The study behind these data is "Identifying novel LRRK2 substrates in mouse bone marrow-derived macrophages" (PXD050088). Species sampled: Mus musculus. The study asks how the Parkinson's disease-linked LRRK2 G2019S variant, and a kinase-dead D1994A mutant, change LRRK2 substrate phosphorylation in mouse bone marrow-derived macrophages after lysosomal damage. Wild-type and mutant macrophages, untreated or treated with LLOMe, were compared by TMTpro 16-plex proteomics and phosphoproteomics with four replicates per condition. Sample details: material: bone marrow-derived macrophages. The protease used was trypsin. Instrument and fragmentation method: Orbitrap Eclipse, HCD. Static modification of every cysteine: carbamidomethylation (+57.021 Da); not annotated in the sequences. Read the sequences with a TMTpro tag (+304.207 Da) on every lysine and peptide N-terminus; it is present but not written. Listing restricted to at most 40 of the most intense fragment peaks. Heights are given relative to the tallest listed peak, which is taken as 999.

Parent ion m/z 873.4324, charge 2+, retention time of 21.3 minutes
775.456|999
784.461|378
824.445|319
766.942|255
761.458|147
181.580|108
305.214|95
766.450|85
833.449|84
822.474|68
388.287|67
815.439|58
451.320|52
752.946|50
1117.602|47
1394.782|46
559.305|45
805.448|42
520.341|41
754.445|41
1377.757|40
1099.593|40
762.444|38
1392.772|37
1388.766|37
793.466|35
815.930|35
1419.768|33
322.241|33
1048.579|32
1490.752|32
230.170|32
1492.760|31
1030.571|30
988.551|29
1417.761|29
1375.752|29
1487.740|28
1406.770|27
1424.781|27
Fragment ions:
* 824.445 = precursor-H3PO4^2+
* 305.214 = intact tag
* 451.320 = y(1)
* 805.448 = b(4)
* 520.341 = y(2)-H3PO4
* 1030.571 = b(6)-H3PO4
Proposed peptides:
#1 TENRS(ph)RS(ph)K, probable
#2 T(ph)ENRSRS(ph)K, unlikely
Mass error: -1.0 ppm
Share of listed intensity explained: 16%
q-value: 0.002
Protein's organism: Mus musculus